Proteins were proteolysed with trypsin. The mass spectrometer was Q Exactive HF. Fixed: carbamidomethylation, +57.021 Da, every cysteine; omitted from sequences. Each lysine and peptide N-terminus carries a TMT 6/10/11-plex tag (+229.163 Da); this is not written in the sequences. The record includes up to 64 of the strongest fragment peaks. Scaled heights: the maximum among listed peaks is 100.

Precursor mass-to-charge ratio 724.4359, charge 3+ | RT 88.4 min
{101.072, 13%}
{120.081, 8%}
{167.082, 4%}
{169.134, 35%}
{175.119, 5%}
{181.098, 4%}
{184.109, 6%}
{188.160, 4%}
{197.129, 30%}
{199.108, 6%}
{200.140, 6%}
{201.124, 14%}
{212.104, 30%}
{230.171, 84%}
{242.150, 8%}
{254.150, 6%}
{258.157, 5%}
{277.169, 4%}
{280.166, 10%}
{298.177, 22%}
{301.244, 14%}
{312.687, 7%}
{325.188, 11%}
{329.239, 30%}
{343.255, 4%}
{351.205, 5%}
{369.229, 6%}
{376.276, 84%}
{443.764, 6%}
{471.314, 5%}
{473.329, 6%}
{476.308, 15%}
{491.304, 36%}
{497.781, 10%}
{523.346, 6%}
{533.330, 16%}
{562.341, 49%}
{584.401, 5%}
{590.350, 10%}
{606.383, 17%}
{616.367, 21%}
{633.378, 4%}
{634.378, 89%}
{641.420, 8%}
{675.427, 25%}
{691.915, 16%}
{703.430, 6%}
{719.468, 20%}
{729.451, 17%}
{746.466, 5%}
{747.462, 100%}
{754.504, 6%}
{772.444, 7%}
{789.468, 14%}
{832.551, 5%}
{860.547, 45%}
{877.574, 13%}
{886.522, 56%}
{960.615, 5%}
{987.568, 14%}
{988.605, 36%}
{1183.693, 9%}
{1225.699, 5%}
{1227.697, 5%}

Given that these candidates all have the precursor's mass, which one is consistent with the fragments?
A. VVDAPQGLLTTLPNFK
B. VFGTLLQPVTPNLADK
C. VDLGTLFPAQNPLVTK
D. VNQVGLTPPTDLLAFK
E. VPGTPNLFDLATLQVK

Best fit: B

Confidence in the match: near certain
Ion assignments:
| m/z | ion |
|---|---|
| 376.276 | y1 |
| 491.304 | y2 |
| 562.341 | y3 |
| 675.427 | y4 |
| 789.468 | y5 |
| 886.522 | y6 |
| 443.764 | y6 2+ |
| 987.568 | y7 |
| 1183.693 | y9 |
| 329.239 | b1 |
| 476.308 | b2 |
| 533.330 | b3 |
| 634.378 | b4 |
| 747.462 | b5 |
| 860.547 | b6 |
| 988.605 | b7 |
| 772.444 | y5-NH3 |
| 616.367 | b4-H2O |
| 729.451 | b5-H2O |
| 301.244 | a1 |
| 606.383 | a4 |
| 719.468 | a5 |
| 832.551 | a6 |
| 960.615 | a7 |
| 169.134 | int(PV-CO) |
| 181.098 | int(TP-H2O) |
| 184.109 | int(PN-CO) |
| 197.129 | int(PV) |
| 199.108 | int(TP) |
| 201.124 | int(VT) |
| 212.104 | int(PN) |
| 242.150 | int(LQ) |
| 280.166 | int(PVT-H2O) |
| 298.177 | int(PVT) |
| 325.188 | int(QPV) |
| 101.072 | immonium Q |
| 120.081 | immonium F |
| 230.171 | cleaved tag |
Probably mixed in: AGLLGLLEEM(+15.99)R [z=2] - y1 175.119, b3 471.314, b4 584.401, b5 641.420, b6 754.504